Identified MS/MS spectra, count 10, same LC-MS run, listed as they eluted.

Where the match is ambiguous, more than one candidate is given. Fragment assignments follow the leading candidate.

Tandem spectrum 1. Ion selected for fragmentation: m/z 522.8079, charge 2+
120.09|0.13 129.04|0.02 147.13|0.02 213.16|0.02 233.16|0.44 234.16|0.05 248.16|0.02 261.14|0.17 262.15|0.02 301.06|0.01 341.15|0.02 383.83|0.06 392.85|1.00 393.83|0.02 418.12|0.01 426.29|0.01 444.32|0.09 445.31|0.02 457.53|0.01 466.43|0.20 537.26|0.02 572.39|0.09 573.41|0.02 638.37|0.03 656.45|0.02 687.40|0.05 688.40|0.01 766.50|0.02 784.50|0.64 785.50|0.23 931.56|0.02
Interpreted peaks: 147.13 -> y1 +K | 248.16 -> y2 +T | 444.32 -> y4 +PV | 572.39 -> y5 +K | 687.40 -> y6 +D | 784.50 -> y7 +P | 392.85 -> y7^2+ | 466.43 -> y8^2+ +F | 261.14 -> b2 +IF | 129.04 -> y1-H2O | 426.29 -> y4-H2O | 766.50 -> y7-H2O | 383.83 -> y7-H2O^2+ | 233.16 -> a2 | 120.09 -> Imm-F | 688.40 -> y6 13C | 785.50 -> y7 13C
Peptide matches:
1. IFPDKPVTK: confident
PTMs: none
Bond coverage: 7 of 8

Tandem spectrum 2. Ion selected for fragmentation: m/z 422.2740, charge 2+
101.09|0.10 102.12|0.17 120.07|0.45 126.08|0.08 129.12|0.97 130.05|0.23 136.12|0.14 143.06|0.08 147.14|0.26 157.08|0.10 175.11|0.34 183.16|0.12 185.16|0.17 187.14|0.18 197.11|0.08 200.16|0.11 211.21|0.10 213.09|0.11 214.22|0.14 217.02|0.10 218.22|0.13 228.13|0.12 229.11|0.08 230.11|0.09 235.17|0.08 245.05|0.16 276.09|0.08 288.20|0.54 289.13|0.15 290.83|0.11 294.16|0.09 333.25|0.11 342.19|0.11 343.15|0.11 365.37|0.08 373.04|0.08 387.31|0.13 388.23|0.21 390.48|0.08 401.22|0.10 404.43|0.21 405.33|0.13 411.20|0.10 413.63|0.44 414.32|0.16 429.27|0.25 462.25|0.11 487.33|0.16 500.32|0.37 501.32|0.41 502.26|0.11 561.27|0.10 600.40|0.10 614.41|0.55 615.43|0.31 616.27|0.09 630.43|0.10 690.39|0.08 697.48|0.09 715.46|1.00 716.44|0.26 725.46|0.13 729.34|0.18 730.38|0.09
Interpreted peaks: 175.11 -> y1 +R | 288.20 -> y2 +L | 387.31 -> y3 +V | 501.32 -> y4 +N | 614.41 -> y5 +I | 715.46 -> y6 +T | 230.11 -> b2 +KT | 343.15 -> b3 +I | 157.08 -> y1-H2O | 697.48 -> y6-H2O | 213.09 -> b2-NH3 | 101.09 -> a1 | 413.63 -> p-H2O^2+ | 502.26 -> y4 13C | 716.44 -> y6 13C
Peptide matches:
1. KTINVLR: confident
PTMs: none
Bond coverage: 6 of 6

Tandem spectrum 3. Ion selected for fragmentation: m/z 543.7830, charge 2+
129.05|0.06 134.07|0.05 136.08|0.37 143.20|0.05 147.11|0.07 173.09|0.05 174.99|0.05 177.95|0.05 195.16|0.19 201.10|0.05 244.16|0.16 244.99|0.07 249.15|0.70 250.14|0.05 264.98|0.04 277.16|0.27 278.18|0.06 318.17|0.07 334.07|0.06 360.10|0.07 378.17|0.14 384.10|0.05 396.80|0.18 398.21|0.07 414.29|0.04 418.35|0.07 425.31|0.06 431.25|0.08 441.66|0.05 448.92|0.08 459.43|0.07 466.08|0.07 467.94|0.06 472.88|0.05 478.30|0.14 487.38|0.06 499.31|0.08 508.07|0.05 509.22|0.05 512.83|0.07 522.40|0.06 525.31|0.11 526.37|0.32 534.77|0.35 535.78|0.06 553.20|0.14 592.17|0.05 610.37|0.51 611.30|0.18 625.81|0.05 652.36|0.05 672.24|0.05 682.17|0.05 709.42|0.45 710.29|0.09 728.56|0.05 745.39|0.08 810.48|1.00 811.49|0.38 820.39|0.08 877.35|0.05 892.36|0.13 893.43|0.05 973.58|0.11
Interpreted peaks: 425.31 -> y3 +YSR | 553.20 -> y4 +Q | 610.37 -> y5 +G | 709.42 -> y6 +V | 810.48 -> y7 +T | 973.58 -> y8 +Y | 277.16 -> b2 +LY | 378.17 -> b3 +T | 244.16 -> y2-H2O | 396.80 -> y7-H2O^2+ | 478.30 -> y8-H2O^2+ | 360.10 -> b3-H2O | 459.43 -> b4-H2O | 249.15 -> a2 | 534.77 -> p-H2O^2+ | 136.08 -> Imm-Y | 611.30 -> y5 13C | 710.29 -> y6 13C | 811.49 -> y7 13C
Peptide matches:
1. LYTVGQYSR: confident
PTMs: none
Bond coverage: 6 of 8

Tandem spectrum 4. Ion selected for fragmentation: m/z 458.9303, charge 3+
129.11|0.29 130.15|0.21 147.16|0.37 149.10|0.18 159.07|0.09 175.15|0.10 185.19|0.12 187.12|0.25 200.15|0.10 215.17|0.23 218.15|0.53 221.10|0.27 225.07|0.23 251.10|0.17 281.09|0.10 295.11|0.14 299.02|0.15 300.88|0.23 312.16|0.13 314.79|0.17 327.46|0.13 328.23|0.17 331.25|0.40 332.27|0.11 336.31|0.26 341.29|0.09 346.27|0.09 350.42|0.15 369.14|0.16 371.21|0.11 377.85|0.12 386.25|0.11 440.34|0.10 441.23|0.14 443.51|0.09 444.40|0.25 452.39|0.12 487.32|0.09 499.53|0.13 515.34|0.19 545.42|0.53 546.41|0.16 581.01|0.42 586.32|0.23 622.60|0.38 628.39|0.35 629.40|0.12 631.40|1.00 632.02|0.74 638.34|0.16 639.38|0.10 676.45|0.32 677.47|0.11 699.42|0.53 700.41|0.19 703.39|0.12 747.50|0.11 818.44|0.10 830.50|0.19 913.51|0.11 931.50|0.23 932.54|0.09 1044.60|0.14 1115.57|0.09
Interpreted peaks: 147.16 -> y1 +K | 218.15 -> y2 +A | 331.25 -> y3 +I | 444.40 -> y4 +I | 545.42 -> y5 +T | 676.45 -> y6 +M | 747.50 -> y7 +A | 581.01 -> y10^2+ +RQE | 631.40 -> y11^2+ +T | 215.17 -> b2 +IT | 371.21 -> b3 +R | 628.39 -> b5 +QE | 314.79 -> b5^2+ | 699.42 -> b6 +A | 350.42 -> b6^2+ | 830.50 -> b7 +M | 931.50 -> b8 +T | 1044.60 -> b9 +I | 129.11 -> y1-H2O | 200.15 -> y2-H2O | 622.60 -> y11-H2O^2+ | 341.29 -> b6-H2O^2+ | 913.51 -> b8-H2O | 187.12 -> a2 | 546.41 -> y5 13C | 629.40 -> b5 13C | 677.47 -> y6 13C | 700.41 -> b6 13C | 932.54 -> b8 13C
Peptide matches:
1. ITRQEAMTIIAK: confident
PTMs: none
Bond coverage: 10 of 11

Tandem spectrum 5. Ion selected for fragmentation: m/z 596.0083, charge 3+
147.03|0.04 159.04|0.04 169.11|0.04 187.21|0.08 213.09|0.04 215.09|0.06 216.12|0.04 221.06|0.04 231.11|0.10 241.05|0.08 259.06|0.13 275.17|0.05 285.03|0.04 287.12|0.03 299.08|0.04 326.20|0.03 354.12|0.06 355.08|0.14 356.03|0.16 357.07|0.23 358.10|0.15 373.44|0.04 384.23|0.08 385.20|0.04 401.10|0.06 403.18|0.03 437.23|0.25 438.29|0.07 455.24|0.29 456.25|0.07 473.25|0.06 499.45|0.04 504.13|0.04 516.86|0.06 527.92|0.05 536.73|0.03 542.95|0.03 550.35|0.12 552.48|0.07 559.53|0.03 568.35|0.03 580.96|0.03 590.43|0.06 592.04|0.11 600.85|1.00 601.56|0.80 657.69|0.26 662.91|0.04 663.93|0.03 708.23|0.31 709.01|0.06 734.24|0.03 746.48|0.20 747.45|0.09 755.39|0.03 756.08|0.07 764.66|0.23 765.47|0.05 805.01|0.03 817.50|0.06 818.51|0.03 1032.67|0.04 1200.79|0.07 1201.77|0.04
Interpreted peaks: 147.03 -> y1 +K | 275.17 -> y3 +AG | 403.18 -> y4 +K | 550.35 -> y5 +F | 746.48 -> y7 +PV | 817.50 -> y8 +A | 1032.67 -> y10 +SK | 516.86 -> y10^2+ | 552.48 -> y11^2+ +A | 1200.79 -> y12 +P | 600.85 -> y12^2+ | 657.69 -> y13^2+ +I | 708.23 -> y14^2+ +T | 764.66 -> y15^2+ +I | 259.06 -> b2 +EE | 592.04 -> y12-H2O^2+ | 241.05 -> b2-H2O | 354.12 -> b3-H2O | 455.24 -> b4-H2O | 568.35 -> b5-H2O | 231.11 -> a2 | 456.25 -> b4-H2O 13C | 747.45 -> y7 13C | 818.51 -> y8 13C | 1201.77 -> y12 13C
Peptide matches:
1. EEITIPASKAPVFKAGK: confident
PTMs: none
Bond coverage: 12 of 16

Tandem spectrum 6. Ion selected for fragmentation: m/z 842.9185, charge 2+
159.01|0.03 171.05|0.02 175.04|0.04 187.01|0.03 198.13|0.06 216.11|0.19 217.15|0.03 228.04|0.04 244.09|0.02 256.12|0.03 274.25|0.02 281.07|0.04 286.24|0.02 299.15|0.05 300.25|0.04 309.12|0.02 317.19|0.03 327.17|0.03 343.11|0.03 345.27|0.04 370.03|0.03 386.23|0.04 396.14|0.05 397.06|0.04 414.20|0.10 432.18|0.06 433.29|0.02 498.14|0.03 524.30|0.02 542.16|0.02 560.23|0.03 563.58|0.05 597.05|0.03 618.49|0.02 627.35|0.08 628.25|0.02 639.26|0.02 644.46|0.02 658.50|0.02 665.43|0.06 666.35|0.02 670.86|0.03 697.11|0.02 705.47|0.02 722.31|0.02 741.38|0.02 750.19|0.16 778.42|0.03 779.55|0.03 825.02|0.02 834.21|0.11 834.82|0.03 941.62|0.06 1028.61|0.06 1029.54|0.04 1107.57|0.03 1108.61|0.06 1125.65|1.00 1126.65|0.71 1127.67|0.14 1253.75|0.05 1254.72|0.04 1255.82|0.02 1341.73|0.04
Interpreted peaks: 665.43 -> y5 | 778.42 -> y6 +I | 941.62 -> y7 +Y | 1028.61 -> y8 +S | 1125.65 -> y9 +P | 1253.75 -> y10 +K | 627.35 -> y10^2+ | 750.19 -> y13^2+ +GTS | 187.01 -> b2 +AD | 244.09 -> b3 +G | 345.27 -> b4 +T | 432.18 -> b5 +S | 560.23 -> b6 +K | 286.24 -> y2-NH3 | 1107.57 -> y9-H2O | 1108.61 -> y9-NH3 | 327.17 -> b4-H2O | 414.20 -> b5-H2O | 216.11 -> a3 | 317.19 -> a4 | 834.21 -> p-H2O^2+ | 666.35 -> y5 13C | 1029.54 -> y8 13C | 1126.65 -> y9 13C | 1254.72 -> y10 13C
Peptide matches:
1. ADGTSKPSYINTFQR: confident
PTMs: none
Bond coverage: 9 of 14

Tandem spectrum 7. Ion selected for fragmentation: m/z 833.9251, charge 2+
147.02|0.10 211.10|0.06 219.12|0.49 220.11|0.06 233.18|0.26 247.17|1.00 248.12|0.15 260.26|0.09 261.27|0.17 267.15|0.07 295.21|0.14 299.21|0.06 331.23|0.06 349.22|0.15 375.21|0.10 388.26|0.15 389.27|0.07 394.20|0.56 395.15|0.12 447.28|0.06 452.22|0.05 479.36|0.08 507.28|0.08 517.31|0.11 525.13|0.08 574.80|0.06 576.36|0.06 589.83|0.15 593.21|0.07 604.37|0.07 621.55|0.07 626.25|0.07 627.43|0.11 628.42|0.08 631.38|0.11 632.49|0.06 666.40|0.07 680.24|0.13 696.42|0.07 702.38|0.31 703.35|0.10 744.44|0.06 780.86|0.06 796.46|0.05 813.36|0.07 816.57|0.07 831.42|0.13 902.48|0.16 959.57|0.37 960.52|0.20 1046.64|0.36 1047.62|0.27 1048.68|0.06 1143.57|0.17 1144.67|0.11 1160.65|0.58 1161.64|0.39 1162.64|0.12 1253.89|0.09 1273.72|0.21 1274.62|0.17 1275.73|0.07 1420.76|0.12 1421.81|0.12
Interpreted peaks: 147.02 -> y1 +K | 260.26 -> y2 +I | 331.23 -> y3 +A | 388.26 -> y4 +G | 517.31 -> y5 +E | 631.38 -> y6 +N | 702.38 -> y7 +A | 831.42 -> y8 +E | 902.48 -> y9 +A | 452.22 -> y9^2+ | 959.57 -> y10 +G | 1046.64 -> y11 +S | 1160.65 -> y12 +N | 1273.72 -> y13 +I | 1420.76 -> y14 +F | 247.17 -> b2 +VF | 394.20 -> b3 +F | 507.28 -> b4 +I | 621.55 -> b5 +N | 813.36 -> y8-H2O | 1143.57 -> y12-NH3 | 604.37 -> b5-NH3 | 219.12 -> a2 | 479.36 -> a4 | 395.15 -> b3 13C | 703.35 -> y7 13C | 960.52 -> y10 13C | 1047.62 -> y11 13C | 1144.67 -> y12-NH3 13C | 1161.64 -> y12 13C | 1274.62 -> y13 13C | 1421.81 -> y14 13C
Peptide matches:
1. VFFINSGAEANEGAIK: confident
PTMs: none
Bond coverage: 14 of 15

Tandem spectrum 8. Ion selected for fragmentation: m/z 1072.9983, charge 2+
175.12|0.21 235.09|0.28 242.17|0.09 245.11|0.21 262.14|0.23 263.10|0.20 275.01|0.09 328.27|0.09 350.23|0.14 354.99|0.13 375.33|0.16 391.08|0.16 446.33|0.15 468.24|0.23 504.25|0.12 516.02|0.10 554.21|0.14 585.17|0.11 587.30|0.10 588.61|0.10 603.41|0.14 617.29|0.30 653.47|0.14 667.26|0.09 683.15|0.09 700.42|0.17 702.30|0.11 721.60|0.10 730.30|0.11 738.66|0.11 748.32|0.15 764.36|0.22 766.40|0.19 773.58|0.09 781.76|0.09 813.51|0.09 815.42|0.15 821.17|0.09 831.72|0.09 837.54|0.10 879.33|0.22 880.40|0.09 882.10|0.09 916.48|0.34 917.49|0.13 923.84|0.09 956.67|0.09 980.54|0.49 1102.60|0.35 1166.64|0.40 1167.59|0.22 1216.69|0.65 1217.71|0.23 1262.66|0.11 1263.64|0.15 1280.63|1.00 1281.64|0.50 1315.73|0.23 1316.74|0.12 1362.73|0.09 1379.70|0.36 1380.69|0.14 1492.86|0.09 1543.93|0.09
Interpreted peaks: 175.12 -> y1 +R | 262.14 -> y2 +S | 375.33 -> y3 +L | 446.33 -> y4 +A | 617.29 -> y6 +GN | 764.36 -> y7 +M[Oxidation] | 879.33 -> y8 +D | 980.54 -> y9 +T | 1166.64 -> y10 +W | 1280.63 -> y11 +N | 1379.70 -> y12 +V | 1492.86 -> y13 +L | 350.23 -> b3 +VYS | 653.47 -> b6 +STD | 766.40 -> b7 +L | 1262.66 -> y11-H2O | 1263.64 -> y11-NH3 | 748.32 -> b7-H2O | 235.09 -> a2 | 837.54 -> a8 | 245.11 -> b2-H2O or y2-NH3 | 880.40 -> y8 13C | 1167.59 -> y10 13C | 1281.64 -> y11 13C | 1380.69 -> y12 13C
Peptide matches:
1. VYSSTDLVNWTDM[Oxidation]GNALSR: confident
PTMs: oxidation on M13
Bond coverage: 13 of 18

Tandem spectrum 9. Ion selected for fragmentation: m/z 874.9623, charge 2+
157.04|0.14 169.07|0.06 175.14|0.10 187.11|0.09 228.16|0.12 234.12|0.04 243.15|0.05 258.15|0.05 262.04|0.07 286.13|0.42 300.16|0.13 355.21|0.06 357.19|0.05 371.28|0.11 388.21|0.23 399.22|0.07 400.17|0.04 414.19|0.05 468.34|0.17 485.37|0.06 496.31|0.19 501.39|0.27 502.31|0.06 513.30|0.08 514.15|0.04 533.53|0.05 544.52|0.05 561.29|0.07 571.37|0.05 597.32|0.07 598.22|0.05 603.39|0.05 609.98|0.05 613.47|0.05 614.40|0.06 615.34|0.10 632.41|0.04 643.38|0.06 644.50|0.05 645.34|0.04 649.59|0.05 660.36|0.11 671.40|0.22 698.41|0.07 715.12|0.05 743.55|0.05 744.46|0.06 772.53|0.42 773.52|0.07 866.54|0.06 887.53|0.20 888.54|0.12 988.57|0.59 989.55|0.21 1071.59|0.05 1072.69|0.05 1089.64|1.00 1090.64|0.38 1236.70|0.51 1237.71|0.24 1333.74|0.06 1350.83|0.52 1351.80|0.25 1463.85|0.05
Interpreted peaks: 175.14 -> y1 +R | 388.21 -> y3 +NV | 501.39 -> y4 +I | 614.40 -> y5 +I | 671.40 -> y6 +G | 772.53 -> y7 +T | 887.53 -> y8 +D | 988.57 -> y9 +T | 1089.64 -> y10 +T | 1236.70 -> y11 +F | 1350.83 -> y12 +N | 1463.85 -> y13 +L | 157.04 -> b2 +VG | 286.13 -> b3 +E | 399.22 -> b4 +L | 513.30 -> b5 +N | 660.36 -> b6 +F | 597.32 -> y5-NH3 | 1071.59 -> y10-H2O | 1072.69 -> y10-NH3 | 496.31 -> b5-NH3 | 643.38 -> b6-NH3 | 744.46 -> b7-NH3 | 258.15 -> a3 | 371.28 -> a4 | 485.37 -> a5 | 632.41 -> a6 | 502.31 -> y4 13C | 773.52 -> y7 13C | 888.54 -> y8 13C | 989.55 -> y9 13C | 1090.64 -> y10 13C | 1237.71 -> y11 13C | 1351.80 -> y12 13C
Peptide matches:
1. VGELNFTTDTGIINVR: confident
PTMs: none
Bond coverage: 13 of 15

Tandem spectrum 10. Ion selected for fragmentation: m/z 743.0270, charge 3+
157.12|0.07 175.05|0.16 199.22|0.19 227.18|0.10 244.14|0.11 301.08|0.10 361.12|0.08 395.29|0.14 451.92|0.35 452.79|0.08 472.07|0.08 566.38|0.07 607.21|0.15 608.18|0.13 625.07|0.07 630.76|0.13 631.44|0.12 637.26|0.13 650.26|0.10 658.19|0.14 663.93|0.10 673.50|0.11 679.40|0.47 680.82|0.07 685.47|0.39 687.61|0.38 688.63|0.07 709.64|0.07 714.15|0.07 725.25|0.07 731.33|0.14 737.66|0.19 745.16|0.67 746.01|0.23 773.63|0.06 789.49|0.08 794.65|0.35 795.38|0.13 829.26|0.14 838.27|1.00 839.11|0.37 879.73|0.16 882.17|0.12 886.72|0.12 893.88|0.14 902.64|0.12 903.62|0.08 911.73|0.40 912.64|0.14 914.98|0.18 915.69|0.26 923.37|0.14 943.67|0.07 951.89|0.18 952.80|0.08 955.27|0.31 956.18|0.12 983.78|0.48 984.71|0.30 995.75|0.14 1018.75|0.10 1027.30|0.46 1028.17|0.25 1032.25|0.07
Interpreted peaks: 789.49 -> y6 | 395.29 -> y6^2+ | 902.64 -> y7 +I | 451.92 -> y7^2+ | 630.76 -> y10^2+ +ELD | 687.61 -> y11^2+ +N | 745.16 -> y12^2+ +D | 794.65 -> y13^2+ +V | 838.27 -> y14^2+ +S | 911.73 -> y15^2+ +M[Oxidation] | 955.27 -> y16^2+ +S | 637.26 -> y16^3+ | 983.78 -> y17^2+ +G | 714.15 -> y19^3+ +SS | 244.14 -> b3-H2O | 301.08 -> b4-H2O | 175.05 -> y1 or b2 | 1027.30 -> y18^2+ or b19^2+ | 903.62 -> y7 13C
Peptide matches:
1. SSSGSM[Oxidation]SVDNELDIPTFLRR: confident
PTMs: oxidation on M6
Bond coverage: 11 of 19

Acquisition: Conditions of this sample: organism: Ruminiclostridium cellulolyticum + Desulfovibrio vulgaris + Methanospirillum hungatei + Methanosaeta concilii; strain: H10 + Hildenborough + JF-1 + GP6; material: cells (quad-culture cell pellet); medium: modified VM medium with 10 g/L cellulose. Digested with trypsin. The spectra come from LTQ Orbitrap Elite, and fragmentation was by HCD. Fragments were measured at unit resolution, so match them within 0.5 m/z.